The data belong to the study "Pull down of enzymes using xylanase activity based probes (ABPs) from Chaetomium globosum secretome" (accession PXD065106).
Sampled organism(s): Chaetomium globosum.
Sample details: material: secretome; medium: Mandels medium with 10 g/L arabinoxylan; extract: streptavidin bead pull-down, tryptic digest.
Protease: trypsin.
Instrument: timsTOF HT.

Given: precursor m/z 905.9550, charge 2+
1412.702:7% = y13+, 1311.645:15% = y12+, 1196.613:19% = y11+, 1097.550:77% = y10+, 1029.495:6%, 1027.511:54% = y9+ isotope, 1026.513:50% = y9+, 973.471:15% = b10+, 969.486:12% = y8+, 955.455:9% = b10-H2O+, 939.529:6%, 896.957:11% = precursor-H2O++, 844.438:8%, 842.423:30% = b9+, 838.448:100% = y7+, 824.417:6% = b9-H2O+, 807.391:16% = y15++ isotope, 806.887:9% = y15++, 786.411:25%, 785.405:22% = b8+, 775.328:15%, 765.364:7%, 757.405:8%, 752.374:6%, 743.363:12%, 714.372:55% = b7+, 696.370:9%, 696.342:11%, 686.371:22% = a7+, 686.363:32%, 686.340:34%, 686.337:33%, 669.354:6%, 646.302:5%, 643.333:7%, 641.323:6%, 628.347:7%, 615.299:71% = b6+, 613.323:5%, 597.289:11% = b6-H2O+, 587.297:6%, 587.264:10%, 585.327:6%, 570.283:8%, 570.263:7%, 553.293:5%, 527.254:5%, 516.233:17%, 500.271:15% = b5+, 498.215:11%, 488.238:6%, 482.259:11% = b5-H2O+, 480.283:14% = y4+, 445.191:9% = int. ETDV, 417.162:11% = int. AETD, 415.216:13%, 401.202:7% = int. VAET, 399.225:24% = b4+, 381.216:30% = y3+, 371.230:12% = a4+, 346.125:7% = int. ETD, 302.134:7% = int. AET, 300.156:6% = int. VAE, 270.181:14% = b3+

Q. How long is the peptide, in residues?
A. 17 residues in total.

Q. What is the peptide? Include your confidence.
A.
* VVAETDVAGMPNFVSFK - very high

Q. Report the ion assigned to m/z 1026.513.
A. m/z 1026.513, ion y9+, the last 9 residues (GMPNFVSFK), charge 1+.